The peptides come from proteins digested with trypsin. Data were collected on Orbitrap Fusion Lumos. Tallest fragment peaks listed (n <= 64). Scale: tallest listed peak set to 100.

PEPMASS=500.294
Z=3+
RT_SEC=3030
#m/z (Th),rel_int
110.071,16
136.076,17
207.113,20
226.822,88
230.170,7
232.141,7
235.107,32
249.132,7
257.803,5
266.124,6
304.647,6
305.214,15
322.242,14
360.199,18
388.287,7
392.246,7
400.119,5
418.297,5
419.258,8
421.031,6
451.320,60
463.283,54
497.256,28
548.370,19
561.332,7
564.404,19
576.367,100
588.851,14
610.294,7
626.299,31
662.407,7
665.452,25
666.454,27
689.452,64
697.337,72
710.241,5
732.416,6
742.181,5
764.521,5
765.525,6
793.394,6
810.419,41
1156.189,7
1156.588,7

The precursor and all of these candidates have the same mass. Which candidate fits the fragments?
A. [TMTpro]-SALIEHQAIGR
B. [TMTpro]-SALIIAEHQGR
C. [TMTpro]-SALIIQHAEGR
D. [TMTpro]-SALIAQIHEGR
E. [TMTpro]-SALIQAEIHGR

Which one? B, [TMTpro]-SALIIAEHQGR.

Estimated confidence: very high
Assignments: 232.141 -> y2, 360.199 -> y3, 497.256 -> y4, 249.132 -> y4(2+), 626.299 -> y5, 697.337 -> y6, 810.419 -> y7, 392.246 -> b1, 463.283 -> b2, 576.367 -> b3, 689.452 -> b4, 304.647 -> y5-H2O(2+), 793.394 -> y7-NH3, 561.332 -> b8-H2O(2+), 548.370 -> a3, 266.124 -> int HQ, 110.071 -> imm. H, 305.214 -> intact tag